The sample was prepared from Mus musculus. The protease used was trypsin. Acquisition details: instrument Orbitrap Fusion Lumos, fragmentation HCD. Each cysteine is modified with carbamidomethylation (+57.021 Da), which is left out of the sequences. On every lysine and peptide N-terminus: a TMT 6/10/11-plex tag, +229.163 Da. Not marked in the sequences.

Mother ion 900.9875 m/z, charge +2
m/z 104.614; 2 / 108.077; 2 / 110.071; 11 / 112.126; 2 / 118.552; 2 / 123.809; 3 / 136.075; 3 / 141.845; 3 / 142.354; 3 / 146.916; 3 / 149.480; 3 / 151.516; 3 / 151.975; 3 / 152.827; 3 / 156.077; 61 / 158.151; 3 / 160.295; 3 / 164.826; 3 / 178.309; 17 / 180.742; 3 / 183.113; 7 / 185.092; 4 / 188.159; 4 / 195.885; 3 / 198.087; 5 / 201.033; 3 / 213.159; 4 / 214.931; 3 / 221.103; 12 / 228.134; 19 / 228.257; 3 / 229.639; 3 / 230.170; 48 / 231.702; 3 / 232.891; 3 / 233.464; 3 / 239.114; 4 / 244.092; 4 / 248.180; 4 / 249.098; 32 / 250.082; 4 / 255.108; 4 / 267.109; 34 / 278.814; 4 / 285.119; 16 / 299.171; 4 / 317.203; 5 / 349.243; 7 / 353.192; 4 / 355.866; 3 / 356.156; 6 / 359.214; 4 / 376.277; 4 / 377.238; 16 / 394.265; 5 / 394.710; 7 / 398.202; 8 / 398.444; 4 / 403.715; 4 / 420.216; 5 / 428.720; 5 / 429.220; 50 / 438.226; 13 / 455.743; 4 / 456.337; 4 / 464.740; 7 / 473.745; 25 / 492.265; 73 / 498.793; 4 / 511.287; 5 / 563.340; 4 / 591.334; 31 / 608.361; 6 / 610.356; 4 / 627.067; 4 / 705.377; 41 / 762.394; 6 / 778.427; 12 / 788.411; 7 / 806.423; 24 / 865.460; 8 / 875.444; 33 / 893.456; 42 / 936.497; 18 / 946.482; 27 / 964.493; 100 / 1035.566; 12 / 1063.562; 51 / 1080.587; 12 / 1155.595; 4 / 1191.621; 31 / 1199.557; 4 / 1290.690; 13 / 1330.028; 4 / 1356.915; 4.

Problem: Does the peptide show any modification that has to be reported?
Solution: No, none to report.

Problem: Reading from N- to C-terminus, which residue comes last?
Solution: Histidine, symbol H.

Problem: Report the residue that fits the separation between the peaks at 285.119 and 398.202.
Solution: The gap equals 113.083 and corresponds to leucine or isoleucine (L/I), which has a residue mass of 113.084.

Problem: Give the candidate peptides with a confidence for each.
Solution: FDVNTSAVQVLIEH
Estimated probability: 0.99
Other candidates: -

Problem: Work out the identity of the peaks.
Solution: 156.077 y1+, 285.119 y2+, 398.202 y3+, 511.287 y4+, 610.356 y5+, 377.238 b1+, 492.265 b2+, 591.334 b3+, 705.377 b4+, 806.423 b5+, 893.456 b6+, 964.493 b7+, 1063.562 b8+, 1191.621 b9+, 1290.690 b10+, 267.109 y2-H2O+, 788.411 b5-H2O+, 875.444 b6-H2O+, 946.482 b7-H2O+, 349.243 a1+, 563.340 a3+, 778.427 a5+, 865.460 a6+, 936.497 a7+, 1035.566 a8+, 213.159 int. VL, 228.134 int. VQ, 299.171 int. AVQ, 110.071 Imm-H, 230.170 tag ion

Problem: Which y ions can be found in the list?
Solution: y1, y2, y3, y4 and y5.

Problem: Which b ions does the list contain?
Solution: b1, b2, b3, b4, b5, b6, b7, b8, b9 and b10.

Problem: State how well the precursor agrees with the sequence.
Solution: Theoretical m/z = 900.9883, thus error = -0.9 ppm.